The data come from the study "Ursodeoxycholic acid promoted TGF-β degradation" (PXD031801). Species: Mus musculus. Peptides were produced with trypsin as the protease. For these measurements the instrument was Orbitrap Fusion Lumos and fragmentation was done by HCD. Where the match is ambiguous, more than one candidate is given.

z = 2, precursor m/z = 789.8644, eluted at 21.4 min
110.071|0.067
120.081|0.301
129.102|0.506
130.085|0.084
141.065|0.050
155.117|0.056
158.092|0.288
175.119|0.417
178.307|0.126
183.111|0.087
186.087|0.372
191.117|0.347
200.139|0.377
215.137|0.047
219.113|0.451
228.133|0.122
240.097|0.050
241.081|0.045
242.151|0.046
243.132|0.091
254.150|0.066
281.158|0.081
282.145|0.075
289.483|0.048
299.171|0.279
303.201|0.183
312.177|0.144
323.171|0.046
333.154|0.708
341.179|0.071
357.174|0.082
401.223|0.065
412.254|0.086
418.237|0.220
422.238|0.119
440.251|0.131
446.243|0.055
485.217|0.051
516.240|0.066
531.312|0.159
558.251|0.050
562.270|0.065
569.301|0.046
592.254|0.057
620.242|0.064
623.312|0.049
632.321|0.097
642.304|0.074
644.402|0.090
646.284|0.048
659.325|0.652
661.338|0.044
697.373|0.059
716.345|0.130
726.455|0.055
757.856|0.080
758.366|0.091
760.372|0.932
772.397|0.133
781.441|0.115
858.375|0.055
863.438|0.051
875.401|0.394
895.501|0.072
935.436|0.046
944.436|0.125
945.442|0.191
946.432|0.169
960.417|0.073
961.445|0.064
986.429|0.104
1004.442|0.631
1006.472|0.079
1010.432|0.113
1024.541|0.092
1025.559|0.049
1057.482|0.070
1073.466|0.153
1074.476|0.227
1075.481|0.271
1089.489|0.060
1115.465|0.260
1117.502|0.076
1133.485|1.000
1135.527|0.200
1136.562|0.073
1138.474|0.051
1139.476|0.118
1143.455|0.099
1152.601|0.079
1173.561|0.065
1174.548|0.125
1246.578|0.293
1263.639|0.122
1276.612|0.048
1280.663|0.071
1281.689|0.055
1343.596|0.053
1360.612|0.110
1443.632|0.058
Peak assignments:
m/z 175.12: y1
m/z 312.18: y2
m/z 562.27: y4
m/z 659.33: y5
m/z 760.37: y6
m/z 875.40: y7
m/z 1004.44: y8
m/z 1133.49: y9
m/z 1246.58: y10
m/z 1360.61: y11
m/z 219.11: b2
m/z 333.15: b3
m/z 446.24: b4
m/z 158.09: y1-NH3
m/z 642.30: y5-NH3
m/z 858.38: y7-NH3
m/z 986.43: y8-H2O
m/z 1115.47: y9-H2O
m/z 1343.60: y11-NH3
m/z 558.25: b5-NH3
m/z 191.12: a2
m/z 200.14: int(NI-CO)
m/z 215.14: int(IE-CO)
m/z 228.13: int(NI)
m/z 243.13: int(IE)
m/z 357.17: int(NIE)
m/z 485.22: int(PSYH)
m/z 110.07: H immonium
m/z 120.08: F immonium
Candidates, best first:
  FANIEEDTPSYHR: 99%
PTMs: none | Formula: C69H99N19O24 | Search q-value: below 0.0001 | Observed mass: 1577.714 Da | Residues the ladder does not order: F1-A2, S10-Y11
Likely interfering peptide: NALQQENHIIDGVK, 2+, precursor 789.91. Ions: b2 186.09, b3 299.17, y3 303.20, y5 531.31, y8 895.50, b8 935.44, y9 1024.54, y10 1152.60, y11 1280.66